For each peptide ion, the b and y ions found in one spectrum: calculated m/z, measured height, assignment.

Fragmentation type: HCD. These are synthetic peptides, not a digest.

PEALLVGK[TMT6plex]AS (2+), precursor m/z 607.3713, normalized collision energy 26
227.103	24	b2
298.140	43	b3
411.224	37	b4
519.331	14	b8++
524.308	41	b5
534.345	10	y3
554.850	12	b9++
591.366	100	y4
623.376	21	b6
680.398	4	b7
690.435	87	y5
803.519	54	y6
916.603	16	y7
987.640	26	y8
1116.683	4	y9

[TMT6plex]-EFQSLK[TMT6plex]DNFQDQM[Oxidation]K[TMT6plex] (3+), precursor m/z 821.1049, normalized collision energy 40
359.213	100	b1
376.276	69	y1
506.281	49	b2
523.311	13	y2
596.361	23	b6++
634.340	61	b3
651.370	9	y3
653.874	98	b7++
710.895	48	b8++
721.372	57	b4
766.397	4	y4
784.430	21	b9++
814.429	4	y9++
834.456	42	b5
848.459	22	b10++
870.971	3	y10++
905.972	75	b11++
970.002	13	b12++
978.517	13	y12++
1306.741	16	b7
1420.784	8	b8
1810.938	3	b11

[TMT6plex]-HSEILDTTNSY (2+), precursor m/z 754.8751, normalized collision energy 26
182.081	9	y1
269.113	27	y2
367.229	10	b1
383.156	15	y3
405.240	11	b5++
454.261	7	b2
462.753	62	b6++
484.204	6	y4
513.277	46	b7++
563.801	8	b8++
583.304	41	b3
585.251	5	y5
620.822	22	b9++
664.338	70	b10++
696.388	87	b4
700.278	2	y6
809.472	97	b5
813.362	3	y7
924.499	100	b6
1025.547	51	b7
1126.594	39	b8
1240.637	21	b9
1327.669	1	b10

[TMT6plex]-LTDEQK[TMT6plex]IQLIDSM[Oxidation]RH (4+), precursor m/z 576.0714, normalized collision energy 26
156.077	7	y1
273.626	7	y4++
331.140	4	y5++
387.682	9	y6++
444.224	4	y7++
444.302	2	b2
546.245	11	y4
559.329	13	b3
564.795	4	y9++
587.348	100	b6++
643.890	38	b7++
661.272	33	y5
688.371	9	b4
707.919	40	b8++
716.070	7	b14+++
743.424	2	y10++
764.461	29	b9++
774.356	18	y6
878.516	4	b11++
887.440	16	y7
1015.499	4	y8

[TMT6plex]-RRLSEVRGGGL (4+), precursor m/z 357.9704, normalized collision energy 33
132.102	20	y1
181.462	4	b2+++
189.123	5	y2
193.639	2	b1++
248.168	1	b4+++
271.690	5	b2++
291.182	12	b5+++
324.205	2	b6+++
371.748	1	b4++
376.238	14	b7+++
395.246	9	b8+++
414.253	51	b9+++
433.260	100	b10+++
436.269	16	b5++
444.251	5	y9++
459.267	3	y5
485.803	7	b6++
558.336	9	y6
620.875	7	b9++
687.378	2	y7
774.410	3	y8
887.495	2	y9

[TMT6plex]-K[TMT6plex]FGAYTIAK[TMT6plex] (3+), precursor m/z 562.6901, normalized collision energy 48
294.218	30	b1++
367.752	16	b2++
376.276	76	y1
396.263	80	b3++
431.781	67	b4++
447.313	100	y2
513.313	50	b5++
560.397	24	y3
563.837	21	b6++
587.428	25	b1
661.445	20	y4
734.497	6	b2
791.518	13	b3
824.508	6	y5
862.555	15	b4
952.567	6	y7
1025.618	9	b5
1099.635	4	y8
1126.666	4	b6

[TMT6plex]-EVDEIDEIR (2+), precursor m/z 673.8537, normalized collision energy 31
175.119	42	y1
288.203	100	y2
359.213	27	b1
417.246	67	y3
458.281	10	b2
532.273	3	y4
573.308	53	b3
645.357	16	y5
702.351	37	b4
774.399	45	y6
815.435	20	b5
889.426	12	y7
930.462	90	b6
988.495	21	y8
1059.504	88	b7
1172.588	16	b8

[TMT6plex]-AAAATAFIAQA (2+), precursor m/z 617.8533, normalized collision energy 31
218.114	17	y2
289.151	9	y3
301.207	1	b1
372.244	2	b2
402.235	1	y4
443.282	5	b3
514.319	7	b4
615.366	13	b5
686.403	75	b6
833.472	100	b7
946.556	28	b8
1017.593	20	b9